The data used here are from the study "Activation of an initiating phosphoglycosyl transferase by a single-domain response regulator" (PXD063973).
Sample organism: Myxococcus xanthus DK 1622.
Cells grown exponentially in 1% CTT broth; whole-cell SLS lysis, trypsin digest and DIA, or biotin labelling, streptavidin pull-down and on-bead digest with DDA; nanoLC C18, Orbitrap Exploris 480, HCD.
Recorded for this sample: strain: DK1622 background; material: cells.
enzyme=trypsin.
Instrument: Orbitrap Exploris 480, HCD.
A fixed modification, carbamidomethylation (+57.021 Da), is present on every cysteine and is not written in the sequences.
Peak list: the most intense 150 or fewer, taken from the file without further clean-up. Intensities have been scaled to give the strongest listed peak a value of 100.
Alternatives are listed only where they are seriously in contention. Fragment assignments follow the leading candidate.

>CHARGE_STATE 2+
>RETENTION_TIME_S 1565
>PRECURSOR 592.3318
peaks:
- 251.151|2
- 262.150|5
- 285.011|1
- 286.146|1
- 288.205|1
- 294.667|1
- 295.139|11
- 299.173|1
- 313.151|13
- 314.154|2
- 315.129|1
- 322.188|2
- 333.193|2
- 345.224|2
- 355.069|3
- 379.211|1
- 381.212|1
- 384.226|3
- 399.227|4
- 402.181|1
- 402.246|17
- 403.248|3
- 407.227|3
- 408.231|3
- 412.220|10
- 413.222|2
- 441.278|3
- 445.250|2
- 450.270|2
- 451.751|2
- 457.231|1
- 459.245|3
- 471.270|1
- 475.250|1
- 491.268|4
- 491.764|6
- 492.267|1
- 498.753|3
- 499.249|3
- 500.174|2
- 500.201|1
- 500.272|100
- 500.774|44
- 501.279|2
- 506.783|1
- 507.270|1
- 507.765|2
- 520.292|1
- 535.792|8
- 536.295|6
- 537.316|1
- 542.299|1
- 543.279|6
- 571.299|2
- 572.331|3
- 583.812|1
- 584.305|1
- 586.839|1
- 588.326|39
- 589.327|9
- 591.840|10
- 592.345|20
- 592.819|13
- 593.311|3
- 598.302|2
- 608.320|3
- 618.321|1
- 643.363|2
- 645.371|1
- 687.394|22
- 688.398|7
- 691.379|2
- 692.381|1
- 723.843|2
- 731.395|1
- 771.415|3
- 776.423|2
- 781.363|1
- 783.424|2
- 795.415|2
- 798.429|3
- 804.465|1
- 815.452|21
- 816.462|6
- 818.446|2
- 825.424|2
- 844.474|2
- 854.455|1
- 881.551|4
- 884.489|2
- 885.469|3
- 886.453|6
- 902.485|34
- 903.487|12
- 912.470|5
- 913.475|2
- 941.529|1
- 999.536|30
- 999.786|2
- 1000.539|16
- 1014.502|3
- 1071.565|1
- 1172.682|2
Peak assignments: 288.205 [y2+]; 345.224 [y3+]; 402.246 [y4+]; 588.326 [y5+]; 294.667 [y5++]; 687.394 [y6+]; 815.452 [y7+]; 902.485 [y8+]; 451.751 [y8++]; 999.536 [y9+]; 500.272 [y9++]; 535.792 [y10++]; 571.299 [y5-NH3+]; 798.429 [y7-NH3+]; 491.268 [y9-H2O++]; 491.764 [y9-NH3++]; 295.139 [int(PSQ-H2O)]; 313.151 [int(PSQ)]; 412.220 [int(PSQV)]; 598.302 [int(PSQVW)]; 314.154 [int(PSQ) M+1]; 403.248 [y4+ M+1]; 413.222 [int(PSQV) M+1]; 492.267 [y9-NH3++ M+1]; 500.774 [y9++ M+1]; 501.279 [y9++ M+2]; 536.295 [y10++ M+1]; 589.327 [y5+ M+1]; 688.398 [y6+ M+1]; 816.462 [y7+ M+1]; 903.487 [y8+ M+1]; 1000.539 [y9+ M+1]
Best hit: LAPSQVWGGIR - 99%
Precursor error: -1.6 ppm | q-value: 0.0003 | Protein match: ARG and Rhodanese-Phosphatase-superfamily-associated domain-containing protein (MXAN_3276, Q1D798) | Organism: Myxococcus xanthus | Measured neutral mass: 1182.649 Da